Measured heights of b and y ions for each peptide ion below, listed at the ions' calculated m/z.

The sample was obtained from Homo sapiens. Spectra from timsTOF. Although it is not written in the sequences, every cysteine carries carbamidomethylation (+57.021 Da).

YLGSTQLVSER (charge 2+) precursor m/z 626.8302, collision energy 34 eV
277.155 468 b2
334.176 999 b3
391.194 695 y3
490.262 827 y4
603.346 702 y5
650.314 531 b6
731.405 304 y6
832.452 414 y7
919.484 562 y8
976.506 468 y9
1089.590 304 y10

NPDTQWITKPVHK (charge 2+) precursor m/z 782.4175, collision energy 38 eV
284.172 344 y2
327.130 252 b3
383.240 381 y3
428.178 516 b4
480.293 752 y4
556.236 301 b5
608.388 999 y5
709.436 398 y6
742.315 301 b6
822.520 591 y7
855.400 398 b7
956.447 559 b8
1008.599 424 y8
1084.542 231 b9
1136.657 381 y9
1181.595 269 b10
1237.705 419 y10
1280.663 204 b11
1352.732 370 y11
1417.722 204 b12

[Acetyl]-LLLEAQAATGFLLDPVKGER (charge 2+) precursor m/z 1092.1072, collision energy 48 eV
361.183 678 y3
489.278 685 y4
511.313 999 b4
685.399 440 y6
710.408 203 b6
781.445 489 b7
800.426 356 y7
852.483 349 b8
1230.684 259 y11
1270.704 272 b12

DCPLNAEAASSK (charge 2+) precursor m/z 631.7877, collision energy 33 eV
276.065 139 b2
321.177 76 y3
373.118 48 b3
392.214 61 y4
463.251 225 y5
486.202 153 b4
592.294 138 y6
600.245 44 b5
663.331 331 y7
671.282 199 b6
777.374 634 y8
800.324 48 b7
871.361 44 b8
890.458 122 y9
987.511 999 y10

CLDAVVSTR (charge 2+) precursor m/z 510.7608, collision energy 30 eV
274.122 154 b2
276.167 30 y2
363.199 224 y3
389.149 57 b3
460.186 42 b4
462.267 442 y4
559.254 21 b5
561.336 280 y5
632.373 362 y6
658.323 41 b6
745.355 20 b7
747.400 999 y7
860.484 107 y8

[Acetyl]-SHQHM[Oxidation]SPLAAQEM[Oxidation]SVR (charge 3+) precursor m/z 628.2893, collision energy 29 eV
395.167 699 b3
508.255 569 y4
623.785 999 b11^2+
637.297 666 y5
688.307 472 b12^2+
805.340 240 b14^2+
877.409 342 y15^2+

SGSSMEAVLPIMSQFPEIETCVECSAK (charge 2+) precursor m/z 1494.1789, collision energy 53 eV
579.208 420 b6
650.245 724 b7
749.313 941 b8
862.398 869 b9
954.402 753 y8
959.450 637 b10
1072.534 622 b11
1083.445 999 y9
1422.624 478 y12

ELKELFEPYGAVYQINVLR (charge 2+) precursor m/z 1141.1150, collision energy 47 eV
371.229 999 b3
501.314 749 y4
613.356 448 b5
614.398 573 y5
760.424 228 b6
889.467 595 b7
905.520 375 y7
986.519 521 b8
1004.589 632 y8
1075.626 551 y9
1392.763 404 y12
1521.806 463 y13

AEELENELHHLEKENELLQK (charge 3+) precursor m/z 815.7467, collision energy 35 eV
443.214 434 b4
501.285 471 y8^2+
501.340 302 y4
572.256 220 b5
658.318 339 b11^2+
722.839 628 b12^2+
815.949 207 y13^2+
880.471 528 y14^2+
937.492 528 y15^2+
1001.563 591 y8
1002.013 999 y16^2+
1058.555 873 y17^2+
1065.485 509 b9
1086.034 698 b18^2+
1123.077 603 y18^2+
1150.064 509 b19^2+
1243.689 245 y10

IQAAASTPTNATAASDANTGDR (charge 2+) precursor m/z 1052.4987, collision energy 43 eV
384.224 661 b4
455.261 291 b5
542.293 470 b6
562.258 384 y5
633.295 827 y6
643.341 344 b7
748.322 298 y7
835.354 457 y8
906.391 430 y9
977.428 430 y10
1026.521 304 b11
1078.476 298 y11
1127.569 496 b12
1149.513 258 y12
1269.643 337 b14
1356.675 999 b15
1461.656 457 y15
1542.740 430 b17
1562.704 232 y16
1649.736 476 y17

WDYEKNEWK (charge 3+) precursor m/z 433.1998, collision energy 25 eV
333.192 668 y2
462.235 732 y3
556.256 999 y8^2+
576.278 344 y4
704.373 452 y5
965.400 465 b7
996.479 293 y7

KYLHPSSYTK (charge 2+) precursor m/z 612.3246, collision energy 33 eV
248.160 485 y2
405.250 584 b3
411.224 753 y3
542.309 640 b4
585.288 654 y5
639.361 289 b5
682.341 556 y6
819.400 999 y7
932.484 605 y8
976.489 556 b8
1077.536 654 b9
1095.547 577 y9